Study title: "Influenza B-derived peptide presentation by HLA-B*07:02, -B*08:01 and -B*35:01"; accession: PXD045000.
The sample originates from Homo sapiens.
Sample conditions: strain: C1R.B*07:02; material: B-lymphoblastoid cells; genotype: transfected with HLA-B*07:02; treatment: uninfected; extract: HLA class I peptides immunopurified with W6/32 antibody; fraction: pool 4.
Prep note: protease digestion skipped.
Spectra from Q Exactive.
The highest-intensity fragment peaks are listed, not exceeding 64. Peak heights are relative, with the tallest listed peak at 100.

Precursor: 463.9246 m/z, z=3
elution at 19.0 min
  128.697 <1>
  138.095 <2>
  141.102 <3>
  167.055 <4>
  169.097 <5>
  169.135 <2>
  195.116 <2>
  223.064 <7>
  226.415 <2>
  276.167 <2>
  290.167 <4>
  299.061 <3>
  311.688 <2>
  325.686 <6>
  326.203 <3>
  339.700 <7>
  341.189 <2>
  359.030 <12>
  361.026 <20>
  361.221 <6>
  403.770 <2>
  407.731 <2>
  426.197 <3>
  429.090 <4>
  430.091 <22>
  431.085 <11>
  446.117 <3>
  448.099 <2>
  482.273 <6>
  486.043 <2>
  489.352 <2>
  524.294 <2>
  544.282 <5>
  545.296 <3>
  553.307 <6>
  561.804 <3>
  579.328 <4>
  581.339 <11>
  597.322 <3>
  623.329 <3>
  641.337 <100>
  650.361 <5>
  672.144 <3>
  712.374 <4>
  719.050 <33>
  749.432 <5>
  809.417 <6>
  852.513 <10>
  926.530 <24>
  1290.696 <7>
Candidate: VPAKGGAPAPSRGPQ
Confidence in the match: confident
Modified residues: none | Chemical formula: C60H100N20O18 | Calculated mass: 1388.7524 Da | Precursor error: -0.3 ppm | Intensity explained: 44% | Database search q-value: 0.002 | From protein: Disintegrin and metalloproteinase domain-containing protein 8 (ADAM8, P78325) | Organism: Homo sapiens | Precursor neutral mass: 1388.752 Da | Order not fixed by the main ion series: K4-A7, S11-Q15
Peak identities: 141.10 (PA-CO internal), 169.10 (PA internal), 169.14 (a2), 339.70 (b8(2+)), 482.27 (PAKGGA internal), 544.28 (y5), 561.80 (y12(2+)), 581.34 (b7), 597.32 (y13(2+)), 623.33 (y6-H2O), 641.34 (y6), 712.37 (y7), 749.43 (b9), 809.42 (y8), 1290.70 (y14)